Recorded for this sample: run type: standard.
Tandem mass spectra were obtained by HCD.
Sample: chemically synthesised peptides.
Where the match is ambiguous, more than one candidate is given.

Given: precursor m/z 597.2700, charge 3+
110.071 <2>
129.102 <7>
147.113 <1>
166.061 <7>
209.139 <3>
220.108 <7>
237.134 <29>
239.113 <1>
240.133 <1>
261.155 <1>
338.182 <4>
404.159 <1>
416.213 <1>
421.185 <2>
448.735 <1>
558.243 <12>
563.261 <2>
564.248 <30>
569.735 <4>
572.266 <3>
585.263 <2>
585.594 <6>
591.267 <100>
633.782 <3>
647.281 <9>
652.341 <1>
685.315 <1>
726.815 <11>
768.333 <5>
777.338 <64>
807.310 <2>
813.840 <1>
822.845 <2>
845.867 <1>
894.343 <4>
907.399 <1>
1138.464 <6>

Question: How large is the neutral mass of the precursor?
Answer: In daltons, 1788.788, from (m/z − 1.00728) × 3.

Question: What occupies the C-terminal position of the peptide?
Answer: Lysine [K].

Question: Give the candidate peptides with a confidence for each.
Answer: VHTGEKPFSC[Carbamidomethyl]PEC[Carbamidomethyl]NK
Probability: 99%
Lower-ranked matches: n/a

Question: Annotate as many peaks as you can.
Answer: 591.267 p-H2O(3+); 777.338 y13(2+); 564.248 y14(3+); 237.134 b2; 726.815 y12(2+); 647.281 y5; 129.102 y1-H2O; 1138.464 y9; 768.333 y13-H2O(2+); 569.735 y9(2+); 338.182 b3; 894.343 y7; 209.139 a2; 572.266 b10(2+); 633.782 y10(2+); 563.261 b10-H2O(2+); 807.310 y6; 110.071 imm H; 421.185 y3; 685.315 b12(2+); 416.213 internal TGEK; 404.159 y6(2+); 239.113 internal HT; 147.113 y1; 813.840 b14-NH3(2+); 652.341 b6; 261.155 y2; 845.867 y14(2+); 448.735 b8(2+)